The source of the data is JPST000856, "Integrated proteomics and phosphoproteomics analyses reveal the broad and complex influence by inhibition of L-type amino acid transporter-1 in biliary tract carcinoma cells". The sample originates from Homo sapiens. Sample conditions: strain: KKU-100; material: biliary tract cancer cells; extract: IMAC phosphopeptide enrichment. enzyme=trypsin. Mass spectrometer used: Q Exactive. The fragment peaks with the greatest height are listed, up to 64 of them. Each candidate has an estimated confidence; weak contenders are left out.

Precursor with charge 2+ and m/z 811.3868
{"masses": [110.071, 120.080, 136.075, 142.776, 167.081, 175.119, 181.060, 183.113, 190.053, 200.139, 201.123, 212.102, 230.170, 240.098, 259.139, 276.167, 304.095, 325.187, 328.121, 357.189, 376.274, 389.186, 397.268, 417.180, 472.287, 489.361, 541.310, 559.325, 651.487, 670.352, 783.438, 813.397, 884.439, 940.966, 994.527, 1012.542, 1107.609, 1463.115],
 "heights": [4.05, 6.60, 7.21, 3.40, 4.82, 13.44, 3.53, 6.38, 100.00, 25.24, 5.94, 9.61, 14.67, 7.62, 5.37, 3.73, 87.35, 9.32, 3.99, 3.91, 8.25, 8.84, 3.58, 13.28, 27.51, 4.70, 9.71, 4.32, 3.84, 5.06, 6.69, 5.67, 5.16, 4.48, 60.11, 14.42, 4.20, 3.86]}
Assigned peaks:
  175.12 y1+
  276.17 y2+
  472.29 y4+
  190.05 b1+
  304.10 b2+
  417.18 b3+
  259.14 y2-NH3+
  541.31 y5-H3PO4+
  670.35 y6-H3PO4+
  783.44 y7-H3PO4+
  994.53 y9-H3PO4+
  1107.61 y10-H3PO4+
  240.10 b2-CH4SO+
  389.19 a3+
  183.11 internal-VT-H2O
  201.12 internal-VT
  212.10 internal-PN
  325.19 internal-LPN
Top candidate: (ac)-M(ox)NLLPNIES(ph)PVTR (prob. 99%)
PTMs: acetylation on the N-terminus, oxidation on M1 and phosphorylation on S9
Calculated mass: 1620.7583 Da
Bonds covered: 6 of 12
Protein match: 26S proteasome regulatory subunit 6A (PSMC3, P17980)
Taxon: Homo sapiens
Neutral mass: 1620.759 Da